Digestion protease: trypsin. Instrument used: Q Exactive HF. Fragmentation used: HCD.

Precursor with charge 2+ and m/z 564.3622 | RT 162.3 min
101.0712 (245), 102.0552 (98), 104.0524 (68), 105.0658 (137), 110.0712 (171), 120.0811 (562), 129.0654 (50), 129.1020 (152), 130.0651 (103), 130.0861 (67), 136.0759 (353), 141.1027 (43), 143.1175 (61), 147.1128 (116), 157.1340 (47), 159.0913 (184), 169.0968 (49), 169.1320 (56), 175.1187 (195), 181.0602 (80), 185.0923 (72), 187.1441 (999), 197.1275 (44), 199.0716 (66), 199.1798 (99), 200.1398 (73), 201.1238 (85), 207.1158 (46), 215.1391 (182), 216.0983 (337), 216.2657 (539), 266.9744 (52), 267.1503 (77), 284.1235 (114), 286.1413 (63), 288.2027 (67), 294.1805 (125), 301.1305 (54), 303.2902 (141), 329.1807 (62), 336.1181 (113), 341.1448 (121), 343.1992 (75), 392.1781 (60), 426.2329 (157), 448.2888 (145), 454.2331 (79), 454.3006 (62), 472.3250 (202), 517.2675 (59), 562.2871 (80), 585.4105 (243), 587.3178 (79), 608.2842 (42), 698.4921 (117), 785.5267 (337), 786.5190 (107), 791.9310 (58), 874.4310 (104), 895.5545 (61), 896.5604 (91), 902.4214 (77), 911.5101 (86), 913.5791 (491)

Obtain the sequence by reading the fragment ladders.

The neutral mass calculated from the precursor m/z 564.3622 and charge 2+ is 1126.710 Da.

Reading from the C-terminal end, the y series starts at water plus a proton (19.018):
y1 175.1187: +156.1009 = R
y2 288.2027: +113.0840 = L/I
y4 472.3250: +184.1223 = a mass that would fit A + L/I
y5 585.4105: +113.0855 = L/I
y6 698.4921: +113.0816 = L/I
y7 785.5267: +87.0346 = S
y8 913.5791: +128.0524 = Q
The whole peptide (MH+) lies 214.14 above the last y ion, matching a mass that would fit L/I + T

b ions: N-terminus first, starting mass one proton (1.007):
b2 215.1391: +214.1318 = a mass that would fit L/I + T
b3 343.1992: +128.0601 = Q

From these steps alone: (214.1318 Da)QSLL(184.1223 Da)LR. I and L are not distinguished.

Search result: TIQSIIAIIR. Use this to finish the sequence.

TI weighs 214.132, for the gap of 214.1318.
AI weighs 184.121, for the gap of 184.1223.
Its calculated mass is 1126.707 Da, and the precursor gives 1126.710.

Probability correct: 99%
Fragment assignments:
| m/z | ion |
|---|---|
| 187.14 | a2 |
| 913.58 | y8 |
| 785.53 | y7 |
| 101.07 | Q immonium |
| 585.41 | y5 |
| 472.33 | y4 |
| 175.12 | y1 |
| 215.14 | b2 |
| 448.29 | y8-H2O(2+) |
| 698.49 | y6 |
| 896.56 | y8-NH3 |
| 343.20 | b3 |
| 288.20 | y2 |
| 329.18 | int IQS |
| 197.13 | b2-H2O |